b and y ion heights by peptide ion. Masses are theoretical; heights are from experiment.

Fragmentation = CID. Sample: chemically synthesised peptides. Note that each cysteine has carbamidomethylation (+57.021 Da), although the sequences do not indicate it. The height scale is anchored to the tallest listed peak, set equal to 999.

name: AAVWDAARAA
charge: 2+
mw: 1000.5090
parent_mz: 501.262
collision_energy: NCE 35
mz: [161.0921, 242.1499, 287.6508, 317.1932, 380.6905, 388.2303, 421.2194, 428.2292, 430.2247, 456.7379, 459.2674, 465.7432, 543.2562, 574.2944, 614.2933, 685.3304, 760.3737, 841.4315, 859.4421, 912.4686]
intensity: [50, 210, 20, 170, 180, 290, 659, 360, 639, 999, 300, 210, 150, 629, 170, 130, 879, 340, 130, 50]
ann: ["y2", "b3", "y6++", "y3", "y7++", "y4", "b8++", "b4", "y8++", "b9++", "y5", "y9++", "b5", "y6", "b6", "b7", "y7", "b8", "y8", "b9"]

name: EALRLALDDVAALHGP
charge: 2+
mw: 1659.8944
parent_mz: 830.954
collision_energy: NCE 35
mz: [310.1510, 423.2350, 447.7194, 470.2722, 494.2722, 504.2614, 548.8035, 565.3093, 583.3562, 584.3220, 619.8406, 654.3933, 664.3777, 674.3726, 676.3826, 730.9146, 744.9121, 766.4332, 767.4774, 773.4229, 779.4046, 882.5043, 894.4316, 997.5313, 1007.5156, 1078.5527, 1096.5997, 1167.6368, 1191.6368, 1238.6740, 1351.7579, 1488.8169]
intensity: [120, 40, 10, 30, 60, 30, 80, 70, 20, 130, 140, 30, 190, 40, 30, 310, 869, 190, 80, 969, 260, 300, 50, 340, 20, 40, 100, 110, 30, 210, 999, 20]
ann: ["y3", "y4", "y9++", "b4", "y5", "y10++", "b10++", "y6", "b5", "b11++", "b12++", "b6", "y7", "y13++", "b13++", "y14++", "b14++", "y15++", "b7", "b15++", "y8", "b8", "y9", "b9", "y10", "y11", "b10", "b11", "y12", "b12", "b13", "b14"]

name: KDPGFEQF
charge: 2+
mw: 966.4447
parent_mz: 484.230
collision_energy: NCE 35
mz: [166.0863, 199.6053, 244.1292, 273.1396, 294.1448, 337.6609, 341.1819, 398.2034, 401.6901, 423.1874, 545.2719, 570.2559, 627.2773, 674.3144, 724.3301, 802.3730, 839.3570]
intensity: [679, 20, 330, 10, 210, 150, 110, 80, 709, 470, 609, 120, 60, 230, 769, 999, 60]
ann: ["y1", "b4++", "b2", "b5++", "y2", "b6++", "b3", "b4", "b7++", "y3", "b5", "y4", "y5", "b6", "y6", "b7", "y7"]

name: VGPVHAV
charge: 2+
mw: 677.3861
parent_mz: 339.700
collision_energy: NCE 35
mz: [157.0972, 189.1234, 261.6554, 281.1608, 290.1661, 326.1823, 353.2183, 425.2507, 490.2773, 522.3035, 561.3143, 579.3250]
intensity: [180, 20, 999, 30, 60, 50, 10, 20, 30, 430, 30, 300]
ann: ["b2", "y2", "y5++", "b6++", "y6++", "y3", "b4", "y4", "b5", "y5", "b6", "y6"]